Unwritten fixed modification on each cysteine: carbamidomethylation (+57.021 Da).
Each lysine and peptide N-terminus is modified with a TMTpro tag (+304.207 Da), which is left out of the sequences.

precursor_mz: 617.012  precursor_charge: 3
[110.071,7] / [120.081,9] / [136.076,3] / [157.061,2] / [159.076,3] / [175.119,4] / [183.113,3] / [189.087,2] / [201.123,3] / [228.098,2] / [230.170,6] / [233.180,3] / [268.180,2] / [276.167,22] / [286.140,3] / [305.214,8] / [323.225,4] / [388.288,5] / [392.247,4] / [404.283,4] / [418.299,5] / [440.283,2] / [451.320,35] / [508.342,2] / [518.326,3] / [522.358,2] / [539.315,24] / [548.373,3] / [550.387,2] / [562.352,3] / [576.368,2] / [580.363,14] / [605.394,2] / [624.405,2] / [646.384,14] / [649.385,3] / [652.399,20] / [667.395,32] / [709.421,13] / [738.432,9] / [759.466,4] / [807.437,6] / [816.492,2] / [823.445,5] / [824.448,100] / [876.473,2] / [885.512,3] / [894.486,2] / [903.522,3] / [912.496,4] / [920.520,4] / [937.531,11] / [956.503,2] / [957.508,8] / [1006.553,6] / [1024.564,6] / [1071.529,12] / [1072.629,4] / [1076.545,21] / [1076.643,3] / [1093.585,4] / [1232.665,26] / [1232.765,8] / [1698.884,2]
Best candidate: SFLGDLSSASEK (confidence 0.99)
PTMs: only the fixed ones | Elemental formula: C69[13C]14H135N15[15N]4O27 | Intensity explained: 60% | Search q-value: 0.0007 | Source protein: non-specific serine/threonine protein kinase (Ttbk2, A0A8I6AER0) | Neutral mass: 1848.014 Da
Peak assignments: 120.081 is Imm-F; 159.076 is int. SA; 183.113 is int. LS-18; 201.123 is int. LS; 286.140 is int. LGD; 305.214 is intact tag; 392.247 is b1; 451.320 is y1; 539.315 is b2; 562.352 is y2-18; 580.363 is y2; 624.405 is a3; 649.385 is y3-18; 652.399 is b3; 667.395 is y3; 709.421 is b4; 738.432 is y4; 824.448 is b5; 894.486 is y6-18; 912.496 is y6; 937.531 is b6; 1006.553 is b7-18; 1024.564 is b7; 1093.585 is b8-18

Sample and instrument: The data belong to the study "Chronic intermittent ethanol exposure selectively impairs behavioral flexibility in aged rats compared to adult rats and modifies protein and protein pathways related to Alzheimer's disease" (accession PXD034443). The biological material was derived from Rattus norvegicus. Recorded for this sample: material: hippocampus; time: young adult (8 weeks old at start); tmt mix: ethanol gavage and water gavage rats; fraction: 7. Proteins were digested with trypsin. For these measurements the instrument was Q Exactive HF.